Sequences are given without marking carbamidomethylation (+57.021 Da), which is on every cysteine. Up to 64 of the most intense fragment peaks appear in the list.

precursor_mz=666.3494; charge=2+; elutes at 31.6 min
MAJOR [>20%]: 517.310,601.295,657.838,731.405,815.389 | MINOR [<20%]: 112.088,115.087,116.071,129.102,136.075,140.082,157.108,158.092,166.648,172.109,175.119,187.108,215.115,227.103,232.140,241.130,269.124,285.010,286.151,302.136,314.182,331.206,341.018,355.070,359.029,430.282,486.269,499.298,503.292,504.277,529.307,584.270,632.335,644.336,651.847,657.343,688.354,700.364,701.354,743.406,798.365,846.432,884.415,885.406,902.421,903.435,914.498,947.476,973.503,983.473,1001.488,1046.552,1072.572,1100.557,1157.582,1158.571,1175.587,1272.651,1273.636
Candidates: {"REVTDVDSVVGR": "99%"}
Molecular formula: C54H94N18O21 | Explained intensity: 82% | Backbone bonds with an ion: 11 of 11 | From protein: Dedicator of cytokinesis protein 8 (DOCK8, Q8NF50) | Protein positions: 419-430 | Precursor neutral mass: 1330.684 Da
Assignments:
mz,ion
112.088,imm(R-NH3)
157.108,y1-H2O
158.092,y1-NH3
175.119,y1
187.108,internal-SV
215.115,y2-NH3
232.140,y2
269.124,b2-NH3
286.151,b2
302.136,internal-VDS
314.182,y3-NH3
331.206,y3
430.282,y4
486.269,b4
499.298,y5-H2O
517.310,y5
584.270,b5-NH3
601.295,b5
632.335,y6
657.343,precursor-H2O^2
657.838,precursor-NH3^2
700.364,b6
731.405,y7
798.365,b7-NH3
815.389,b7
846.432,y8
884.415,b8-H2O
902.421,b8
947.476,y9
983.473,b9-H2O
1001.488,b9
1046.552,y10
1100.557,b10
1157.582,b11
1158.571,y11-NH3
1175.587,y11

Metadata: Derived from Homo sapiens. Acquired with HCD fragmentation.